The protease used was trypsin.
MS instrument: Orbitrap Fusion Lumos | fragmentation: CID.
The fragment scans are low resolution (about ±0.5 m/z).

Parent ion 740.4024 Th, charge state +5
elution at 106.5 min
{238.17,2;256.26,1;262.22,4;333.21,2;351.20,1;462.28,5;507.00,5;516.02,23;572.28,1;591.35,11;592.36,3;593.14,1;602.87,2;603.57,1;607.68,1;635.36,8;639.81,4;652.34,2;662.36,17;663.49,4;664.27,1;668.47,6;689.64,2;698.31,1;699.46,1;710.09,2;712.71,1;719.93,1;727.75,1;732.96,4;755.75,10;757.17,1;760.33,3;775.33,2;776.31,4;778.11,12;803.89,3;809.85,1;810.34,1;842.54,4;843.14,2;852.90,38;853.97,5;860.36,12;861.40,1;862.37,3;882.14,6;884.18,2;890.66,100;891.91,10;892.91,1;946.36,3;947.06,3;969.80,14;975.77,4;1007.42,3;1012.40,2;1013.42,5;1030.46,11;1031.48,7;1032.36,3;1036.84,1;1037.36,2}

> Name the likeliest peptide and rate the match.
[TMT6plex]-AFIYK[TMT6plex]DDLGK[TMT6plex]DIEETEIPASLAEEASR
Match probability: 0.99

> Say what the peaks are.
890.66 = b17(3+); 852.90 = b16(3+); 516.02 = y10(2+); 662.36 = y6; 591.35 = y5; 1030.46 = y10; 1031.48 = y10 iso1; 462.28 = y4; 663.49 = y6 iso1; 262.22 = y2; 862.37 = y8; 592.36 = y5 iso1

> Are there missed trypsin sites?
2 skipped, after K5 and K10.

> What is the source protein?
Elongation factor G, mitochondrial (fus, B1X4W7), residues 183 to 209.

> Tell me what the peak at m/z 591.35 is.
Peak m/z 591.35 -> y5: the last 5 residues (EEASR), charge 1+.